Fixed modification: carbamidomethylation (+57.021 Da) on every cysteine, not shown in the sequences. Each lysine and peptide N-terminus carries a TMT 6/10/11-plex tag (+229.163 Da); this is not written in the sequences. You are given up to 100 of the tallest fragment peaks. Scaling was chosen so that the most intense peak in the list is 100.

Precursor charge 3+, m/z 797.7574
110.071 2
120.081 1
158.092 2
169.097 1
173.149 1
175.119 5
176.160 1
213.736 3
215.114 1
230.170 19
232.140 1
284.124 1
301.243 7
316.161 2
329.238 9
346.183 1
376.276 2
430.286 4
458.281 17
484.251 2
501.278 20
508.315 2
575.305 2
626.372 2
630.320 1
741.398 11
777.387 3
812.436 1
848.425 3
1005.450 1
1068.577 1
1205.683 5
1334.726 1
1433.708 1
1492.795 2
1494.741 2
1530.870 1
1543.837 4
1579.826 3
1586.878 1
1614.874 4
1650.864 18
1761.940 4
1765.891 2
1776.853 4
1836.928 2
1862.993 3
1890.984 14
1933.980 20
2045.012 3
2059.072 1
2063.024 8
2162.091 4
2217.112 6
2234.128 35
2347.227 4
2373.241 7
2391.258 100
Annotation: 175.119 = y1+ +R; 232.140 = y2+ +G; 501.278 = y5+ +PAT; 630.320 = y6+ +E; 777.387 = y7+ +F; 848.425 = y8+ +A; 1205.683 = y9+ +K; 1334.726 = y10+ +E; 1492.795 = y12+ +GT; 1579.826 = y13+ +S; 1650.864 = y14+ +A; 1765.891 = y15+ +D; 1836.928 = y16+ +A; 1933.980 = y17+ +P; 2063.024 = y18+ +E; 329.238 = b1+ +V; 458.281 = b2+ +E; 626.372 = b4+ +PA; 741.398 = b5+ +D; 812.436 = b6+ +A; 1543.837 = b11+; 1614.874 = b12+ +A; 1761.940 = b13+ +F; 1890.984 = b14+ +E; 2059.072 = b16+ +PA; 158.092 = y1-NH3+; 215.114 = y2-NH3+; 316.161 = y3-NH3+; 484.251 = y5-NH3+; 2045.012 = y18-H2O+; 301.243 = a1+; 430.286 = a2+; 1586.878 = a12+; 1862.993 = a14+; 2391.258 = parent+; 169.097 = internal PA; 284.124 = internal PAD; 120.081 = imm. F; 230.170 = cleaved tag
Candidates, best first: {"VEPADASGTEKAFEPATGR": "99%"}
Elemental formula: C98[13C]8H169N25[15N]2O35; Theoretical neutral mass: 2390.2483 Da; Precursor mass error: +0.8 ppm; Bonds covered: 16 of 18; Protein: 4-trimethylaminobutyraldehyde dehydrogenase (ALDH9A1, P49189); Position in protein: 20-38; Observed mass: 2390.250 Da; Residues whose order the peaks leave open: G8-T9, P15-A16

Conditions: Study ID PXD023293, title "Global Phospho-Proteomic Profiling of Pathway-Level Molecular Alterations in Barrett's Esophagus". The sample was obtained from Homo sapiens. Sample details: material: esophageal biopsy; multiplexed: Barrett's esophagus, paired adjacent normal and non-Barrett's control biopsies. Proteolytic enzyme: trypsin. The peptides were measured on Q Exactive HF-X. Fragment peaks have been charge-reduced to 1+ wherever their charge could be determined.